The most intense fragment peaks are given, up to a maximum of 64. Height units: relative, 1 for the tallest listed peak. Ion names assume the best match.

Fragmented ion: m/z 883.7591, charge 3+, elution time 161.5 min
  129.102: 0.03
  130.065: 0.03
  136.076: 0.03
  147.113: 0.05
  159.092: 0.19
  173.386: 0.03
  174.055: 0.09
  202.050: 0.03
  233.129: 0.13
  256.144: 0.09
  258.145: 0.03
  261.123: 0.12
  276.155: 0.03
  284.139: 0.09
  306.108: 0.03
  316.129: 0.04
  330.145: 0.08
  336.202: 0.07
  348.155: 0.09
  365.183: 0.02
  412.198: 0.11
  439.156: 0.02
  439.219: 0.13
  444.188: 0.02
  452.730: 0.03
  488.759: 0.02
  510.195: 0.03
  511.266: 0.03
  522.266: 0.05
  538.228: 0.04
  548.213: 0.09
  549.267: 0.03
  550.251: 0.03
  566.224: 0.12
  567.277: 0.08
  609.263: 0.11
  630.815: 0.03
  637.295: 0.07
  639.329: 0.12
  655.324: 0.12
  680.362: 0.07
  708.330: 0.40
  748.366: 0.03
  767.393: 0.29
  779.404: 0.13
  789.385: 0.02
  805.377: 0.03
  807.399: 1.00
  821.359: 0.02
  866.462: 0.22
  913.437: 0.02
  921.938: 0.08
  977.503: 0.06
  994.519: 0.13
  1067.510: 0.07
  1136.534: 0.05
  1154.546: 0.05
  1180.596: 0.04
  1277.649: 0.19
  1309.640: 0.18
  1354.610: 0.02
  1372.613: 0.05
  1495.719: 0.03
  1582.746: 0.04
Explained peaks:
| m/z | ion |
|---|---|
| 807.399 | b8 |
| 708.330 | b7 |
| 767.393 | y6 |
| 866.462 | y7 |
| 159.092 | Imm-W |
| 1277.649 | y10 |
| 779.404 | a8 |
| 439.219 | y3 |
| 994.519 | y8 |
| 233.129 | int. PY-CO |
| 261.123 | int. PY |
| 566.224 | int. PYSW(+31.99) |
| 639.329 | y10++ |
| 412.198 | int. PWQ |
| 284.139 | y4++ |
| 348.155 | int. PYS |
| 330.145 | int. PYS-H2O |
| 921.938 | y14++ |
| 567.277 | y4 |
| 637.295 | b6 |
| 336.202 | b3 |
| 680.362 | y5 |
| 1067.510 | b10 |
| 1154.546 | b11 |
| 147.113 | y1 |
| 1136.534 | b11-H2O |
| 522.266 | b5 |
| 1372.613 | b12 |
| 1180.596 | y9 |
| 1582.746 | y12 |
| 316.129 | int. W(+31.99)P |
| 276.155 | y2 |
| 452.730 | b9++ |
| 748.366 | y11++ |
| 306.108 | int. SW(+31.99) |
| 1495.719 | y11 |
| 258.145 | y2-H2O |
| 630.815 | y10-NH3++ |
| 511.266 | int. PWQV |
| 136.076 | Imm-Y |
| 550.251 | y4-NH3 |
| 549.267 | y4-H2O |
| 129.102 | y1-H2O |
| 789.385 | b8-H2O |
| 1354.610 | b12-H2O |
| 488.759 | y8-H2O++ |
| 439.156 | int. HGED |
Best match: VVHGEDAVPYSW(+31.99)PWQVSLQYEK (fairly confident, 90%)
Molecular formula: C123H173N29O37
Precursor mass error: +0.3 ppm
Matched intensity: 82%
Bonds covered: 18 of 21
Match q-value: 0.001
Measured neutral mass: 2648.255 Da
Residues whose order the peaks leave open: V1-H3, G4-E5

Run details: Label-free metaproteomics of stool microbes from healthy volunteers and ulcerative colitis patients, run in parallel with 16S rRNA sequencing, to find proteins differing between the groups. A subset of samples was also enriched with a biotinylated fluorophosphonate probe to profile active serine hydrolases. Sample details: organism: human gut microbiota; material: fecal microbes (stool). The digest was prepared with trypsin. Instrument: Orbitrap Fusion; fragmentation: HCD.